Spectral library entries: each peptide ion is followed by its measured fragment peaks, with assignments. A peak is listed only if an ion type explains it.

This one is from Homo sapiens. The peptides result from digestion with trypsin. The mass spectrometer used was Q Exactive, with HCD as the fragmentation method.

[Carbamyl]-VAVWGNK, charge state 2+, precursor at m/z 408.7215
72.082|0.93 "immonium V"
84.082|0.03 "immonium K-NH3"
115.087|1.00 "a1"
129.103|0.20 "y1-H2O"
130.086|0.03 "y1-NH3"
143.082|0.62 "b1"
143.118|0.24 "int(AV-CO)"
147.113|0.05 "y1"
159.092|0.23 "immonium W"
171.113|0.16 "int(AV)"
214.119|0.32 "b2"
261.157|0.15 "y2"
286.156|0.04 "int(VW)"
301.151|0.03 "y3-NH3"
313.187|0.03 "b3"
318.178|0.33 "y3"
358.152|0.03 "int(WGN)"
487.234|0.04 "y4-NH3"
504.256|0.40 "y4"
603.326|0.14 "y5"
674.367|0.15 "y6"
Confidence: 90%

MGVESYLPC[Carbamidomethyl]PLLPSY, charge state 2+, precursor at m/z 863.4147
133.043|0.02 "immonium C(cam)"
136.076|0.16 "immonium Y"
182.082|0.08 "y1"
189.069|0.04 "b2"
251.103|0.04 "y2-H2O"
269.113|0.36 "y2"
286.141|0.02 "int(GVE)"
288.138|0.04 "b3"
324.228|0.11 "int(PLL)"
346.176|0.03 "int(SYL-H2O)"
348.155|0.04 "y3-H2O"
362.135|0.03 "int(ESY-H2O)"
364.187|0.03 "int(SYL)"
366.166|1.00 "y3"
371.174|0.08 "int(LPC[Carbamidomethyl])"
373.171|0.02 "int(GVES)"
380.146|0.02 "int(ESY)"
417.180|0.05 "b4"
468.228|0.32 "int(LPC[Carbamidomethyl]P)"
479.252|0.07 "y4"
484.259|0.03 "int(C[Carbamidomethyl]PLL)"
493.229|0.02 "int(ESYL)"
534.235|0.03 "int(YLPC[Carbamidomethyl])"
581.310|0.26 "int(PC[Carbamidomethyl]PLL)"
667.274|0.04 "b6"
689.389|0.05 "y6"
752.364|0.04 "a7"
762.349|0.05 "b7-H2O"
780.360|0.11 "b7"
877.421|0.02 "b8"
1037.443|0.06 "b9"
1247.591|0.03 "b11"
Confidence: 99%